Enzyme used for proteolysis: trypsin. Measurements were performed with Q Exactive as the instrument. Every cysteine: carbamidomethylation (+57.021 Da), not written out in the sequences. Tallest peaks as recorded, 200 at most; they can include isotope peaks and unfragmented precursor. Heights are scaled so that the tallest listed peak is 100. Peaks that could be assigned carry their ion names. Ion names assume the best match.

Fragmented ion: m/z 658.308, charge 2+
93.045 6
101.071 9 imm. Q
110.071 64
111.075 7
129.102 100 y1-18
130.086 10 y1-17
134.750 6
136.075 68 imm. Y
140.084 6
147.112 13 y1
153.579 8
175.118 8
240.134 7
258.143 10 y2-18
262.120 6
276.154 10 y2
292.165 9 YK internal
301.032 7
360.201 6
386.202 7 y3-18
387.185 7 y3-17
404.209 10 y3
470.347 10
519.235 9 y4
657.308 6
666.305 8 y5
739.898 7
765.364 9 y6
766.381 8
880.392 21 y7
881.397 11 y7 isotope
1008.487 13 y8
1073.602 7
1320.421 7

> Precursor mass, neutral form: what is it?
1314.601 Da, found by subtracting 1.00728 from the m/z and multiplying the difference by 2.

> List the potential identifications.
GSYKDVFDQEK, 99%

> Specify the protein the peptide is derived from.
Uncharacterized protein (NITMOv2_4347, A0A0K2GID2), residues 91 to 101.

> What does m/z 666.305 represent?
The peak at m/z 666.305 is y5: the last 5 residues (FDQEK), charge 1+.

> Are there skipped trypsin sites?
missed=1; after K4.